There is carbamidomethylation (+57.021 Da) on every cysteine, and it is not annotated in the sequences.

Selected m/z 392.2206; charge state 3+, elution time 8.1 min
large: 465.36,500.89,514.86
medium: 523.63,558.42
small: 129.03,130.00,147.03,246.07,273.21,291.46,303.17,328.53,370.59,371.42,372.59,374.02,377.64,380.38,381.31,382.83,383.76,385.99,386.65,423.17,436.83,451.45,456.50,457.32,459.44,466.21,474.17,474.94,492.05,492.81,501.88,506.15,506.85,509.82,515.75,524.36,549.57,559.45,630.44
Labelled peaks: 147.03 y1 +K, 523.63 y9++, 372.59 b6++, 436.83 b7++ +K, 465.36 b8++ +G, 514.86 b9++ +V
Peptide matches:
  EDETRLKGVK, probability 99%
Elemental formula: C49H87N15O18 | Precursor mass error: +3.9 ppm | Protein match: Uncharacterized protein YsfB (ysfB, P94536) | Residues: 63-72 | Organism: Bacillus subtilis | Neutral mass: 1173.640 Da

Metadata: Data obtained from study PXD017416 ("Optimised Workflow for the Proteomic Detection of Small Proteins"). Origin (species): Bacillus subtilis subsp. subtilis str. 168. The sample: strain: 168 trp+; material: cells; extract: Lys-C digest; method: LTQ Orbitrap Elite, CID. Method used for fragmentation: CID. Fragments were measured at unit resolution, so match them within 0.5 m/z.